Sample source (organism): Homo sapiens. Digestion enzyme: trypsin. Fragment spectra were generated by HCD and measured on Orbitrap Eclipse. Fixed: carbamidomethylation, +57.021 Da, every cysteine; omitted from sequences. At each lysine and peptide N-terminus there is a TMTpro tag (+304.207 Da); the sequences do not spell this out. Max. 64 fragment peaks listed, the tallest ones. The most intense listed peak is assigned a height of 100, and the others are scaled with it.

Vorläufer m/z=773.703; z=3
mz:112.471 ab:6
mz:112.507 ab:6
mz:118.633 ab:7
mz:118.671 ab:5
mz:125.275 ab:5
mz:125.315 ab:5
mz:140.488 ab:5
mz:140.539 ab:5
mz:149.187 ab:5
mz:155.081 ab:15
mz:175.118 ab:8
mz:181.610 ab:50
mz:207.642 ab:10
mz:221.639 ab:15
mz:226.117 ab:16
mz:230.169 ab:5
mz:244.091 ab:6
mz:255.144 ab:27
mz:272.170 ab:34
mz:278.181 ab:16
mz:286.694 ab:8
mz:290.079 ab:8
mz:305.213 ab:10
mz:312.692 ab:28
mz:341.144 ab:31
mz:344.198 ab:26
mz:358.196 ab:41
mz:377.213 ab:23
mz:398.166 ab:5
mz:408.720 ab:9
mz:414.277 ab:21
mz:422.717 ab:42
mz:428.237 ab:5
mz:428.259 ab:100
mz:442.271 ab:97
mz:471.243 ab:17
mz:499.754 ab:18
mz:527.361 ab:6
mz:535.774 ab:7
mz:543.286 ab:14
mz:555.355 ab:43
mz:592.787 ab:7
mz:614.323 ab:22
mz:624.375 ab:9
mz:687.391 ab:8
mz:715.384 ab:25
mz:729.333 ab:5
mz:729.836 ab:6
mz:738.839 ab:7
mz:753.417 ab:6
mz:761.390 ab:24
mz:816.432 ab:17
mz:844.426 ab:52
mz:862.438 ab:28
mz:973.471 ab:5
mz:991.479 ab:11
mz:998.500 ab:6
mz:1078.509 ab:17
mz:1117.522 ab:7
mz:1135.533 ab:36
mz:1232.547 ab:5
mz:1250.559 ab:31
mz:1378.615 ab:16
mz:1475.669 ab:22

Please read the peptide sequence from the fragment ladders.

The neutral mass calculated from the precursor m/z 773.703 and charge 3+ is 2318.087 Da.

Starting from water plus a proton (19.018), the y series reads from the C-terminus:
y1 175.118: +156.100 = R
y2 272.170: +97.052 = P
y? 428.259: +156.089 = a gap that may be R, or G + V (this step gives no order)
y? 543.286: +115.027 = D
y? 614.323: +71.037 = A
y? 761.390: +147.067 = F
y? 862.438: +101.048 = T
y? 991.479: +129.041 = E
y? 1078.509: +87.030 = S
y? 1135.533: +57.024 = G
y? 1250.559: +115.026 = D
y? 1378.615: +128.056 = a gap that may be Q, or A + G (this step gives no order)
y? 1475.669: +97.054 = P
Remainder from the last y ion to MH+: 843.43 = an open gap

Beginning at a proton (1.007), read the b ions from the N-terminus:
b1 442.271: +441.264 = H with the terminal +304.21
b2 555.355: +113.084 = L/I
b3 715.384: +160.029 = C(+57.02)
b4 844.426: +129.042 = E
b6 998.500: +154.074 = a gap that may be G + P (this step gives no order)

Joining the ladders at b 998.500 and y 1378.615: 57.01 = G
Joining the ladders at b 998.500 and y 1250.559: 71.04 = A

Sequence with mass gaps: HLCEPGADGSETFAD[gap 156.089]PR. I and L are not distinguished.

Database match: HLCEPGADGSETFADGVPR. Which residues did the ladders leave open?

156.089 Da is GV, whose residues add up to 156.090.
The peptide's calculated mass is 2318.092 Da.

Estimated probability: 0.99
Assigned peaks:
m/z 428.259: y4
m/z 442.271: b1
m/z 844.426: b4
m/z 555.355: b2
m/z 422.717: b4^2
m/z 358.196: b3^2
m/z 1135.533: y11
m/z 272.170: y2
m/z 341.144: internal PGAD
m/z 1250.559: y12
m/z 862.438: y8
m/z 255.144: y2-17
m/z 715.384: b3
m/z 761.390: y7
m/z 1475.669: y15
m/z 614.323: y6
m/z 414.277: a1
m/z 499.754: b6^2
m/z 816.432: a4
m/z 471.243: b5^2
m/z 1078.509: y10
m/z 1378.615: y14
m/z 278.181: b2^2
m/z 226.117: internal PGA
m/z 155.081: internal PG
m/z 221.639: b1^2
m/z 543.286: y5
m/z 991.479: y9
m/z 305.213: whole tag
m/z 687.391: a3
m/z 175.118: y1
m/z 290.079: internal CE
m/z 592.787: b8^2
m/z 1117.522: y11-18
m/z 527.361: a2
m/z 729.836: b11^2 M+1
m/z 244.091: internal GAD
m/z 998.500: b6
m/z 729.333: b11^2
m/z 1232.547: y12-18
m/z 398.166: internal PGADG
m/z 973.471: y9-18